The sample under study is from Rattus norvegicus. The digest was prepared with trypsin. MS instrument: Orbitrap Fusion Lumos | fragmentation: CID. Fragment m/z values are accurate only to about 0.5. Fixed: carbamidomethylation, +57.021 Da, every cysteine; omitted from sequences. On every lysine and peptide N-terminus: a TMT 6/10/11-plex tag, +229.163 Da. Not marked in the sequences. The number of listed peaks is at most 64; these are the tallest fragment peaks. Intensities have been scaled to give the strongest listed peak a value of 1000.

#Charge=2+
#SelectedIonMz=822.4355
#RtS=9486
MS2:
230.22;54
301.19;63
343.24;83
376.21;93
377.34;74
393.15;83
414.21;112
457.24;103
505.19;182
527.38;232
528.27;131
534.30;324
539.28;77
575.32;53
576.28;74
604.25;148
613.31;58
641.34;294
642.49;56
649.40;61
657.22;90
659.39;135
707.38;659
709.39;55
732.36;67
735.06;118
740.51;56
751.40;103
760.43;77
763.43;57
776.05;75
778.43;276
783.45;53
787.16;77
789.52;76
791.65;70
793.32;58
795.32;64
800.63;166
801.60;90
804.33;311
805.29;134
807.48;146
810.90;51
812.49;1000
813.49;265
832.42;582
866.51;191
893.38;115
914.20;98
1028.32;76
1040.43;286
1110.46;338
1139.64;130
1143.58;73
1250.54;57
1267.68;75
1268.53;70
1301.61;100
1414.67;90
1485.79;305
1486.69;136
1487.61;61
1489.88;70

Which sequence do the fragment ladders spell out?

From precursor m/z 822.4355 and charge 2+, the neutral mass comes to 1642.856 Da.

Series: y; read from: C-terminus; start: water plus a proton (19.018):
y1 376.21: +357.19 = K(+229.16)
y3 534.30: +158.09 = a mass that would fit A + S, or G + T
y4 649.40: +115.10 = D
y5 778.43: +129.03 = E
y6 893.38: +114.95 = D
y7 1040.43: +147.05 = F
y8 1139.64: +99.21 = V
y9 1267.68: +128.04 = Q
Delta (MH+ - last y): 376.18 = F with the terminal +229.16

b ladder from the N-terminus, baseline proton = 1.007:
b2 505.19: +504.18 = a mass that would fit C(+57.02) + D, or F + Q, or M(+15.99) + Q, after taking off the terminal +229.16
b3 604.25: +99.06 = V
b4 751.40: +147.15 = F
b5 866.51: +115.11 = D
b7 1110.46: +243.95 = a mass that would fit D + E, or F + P, or L/I + M, or M(+15.99) + P
MH+ minus water minus the last b ion: 515.39 = an unassigned stretch

The steps fix FQVFDED[158.09 Da]K, where a mass stands for residues that they leave open.

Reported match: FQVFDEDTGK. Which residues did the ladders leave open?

- TG: calculated 158.069, observed 158.09
The peptide's calculated mass is 1642.861 Da.

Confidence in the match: 0.99
Fragment annotation: 376.21 y1; 505.19 b2; 534.30 y3; 576.28 a3; 604.25 b3; 649.40 y4; 751.40 b4; 760.43 y5-H2O; 778.43 y5; 866.51 b5; 893.38 y6; 1040.43 y7; 1110.46 b7; 1139.64 y8; 1267.68 y9